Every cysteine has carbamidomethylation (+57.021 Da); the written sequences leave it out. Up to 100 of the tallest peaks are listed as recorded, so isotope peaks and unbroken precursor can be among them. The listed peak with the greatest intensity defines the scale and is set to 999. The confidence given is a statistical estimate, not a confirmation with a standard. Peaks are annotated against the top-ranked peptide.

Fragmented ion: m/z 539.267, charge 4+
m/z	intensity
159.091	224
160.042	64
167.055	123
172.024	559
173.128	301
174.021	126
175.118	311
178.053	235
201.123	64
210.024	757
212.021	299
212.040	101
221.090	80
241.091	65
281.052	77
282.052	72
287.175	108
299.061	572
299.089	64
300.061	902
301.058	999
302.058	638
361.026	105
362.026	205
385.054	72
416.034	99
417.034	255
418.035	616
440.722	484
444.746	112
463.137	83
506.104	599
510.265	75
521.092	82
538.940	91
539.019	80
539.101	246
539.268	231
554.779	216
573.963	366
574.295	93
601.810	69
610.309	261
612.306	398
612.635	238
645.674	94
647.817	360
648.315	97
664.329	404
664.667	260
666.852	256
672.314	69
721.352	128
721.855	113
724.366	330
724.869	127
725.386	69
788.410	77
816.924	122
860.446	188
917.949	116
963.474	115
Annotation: y1 175.118, y4 2+ 287.175, y7 2+ 444.746, y8 2+ 510.265, y10 2+ 610.309, y11 2+ 666.852, y12 2+ 724.366, y13 2+ 788.410, y14 2+ 816.924, y15 2+ 860.446, y15 3+ 573.963, y16 2+ 917.949, y16 3+ 612.306, y18 3+ 664.329, b2 221.090, parent 4+ 539.268, y15 3+ M+1 574.295, y16 3+ M+1 612.635, y18 3+ M+1 664.667, y12 2+ M+1 724.869
Proposed peptides:
1) YGVDSGKDLAEMSLDELRR - 99%
Mods: none; Chemical formula: C90H148N26O33S; Monoisotopic mass: 2153.0423 Da; Intensity explained: 28%; Backbone bonds with an ion: 13 of 18; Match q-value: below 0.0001; From protein: Argininosuccinate lyase (argH, P50987); Residues: 399-417; Measured neutral mass: 2153.039 Da

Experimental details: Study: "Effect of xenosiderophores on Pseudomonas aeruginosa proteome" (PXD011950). organism=Pseudomonas aeruginosa PAO1. Recorded for this sample: strain: PAO1; material: cell lysate; medium: iron-starvation medium. Digestion protease: trypsin. The spectra were recorded on Q Exactive.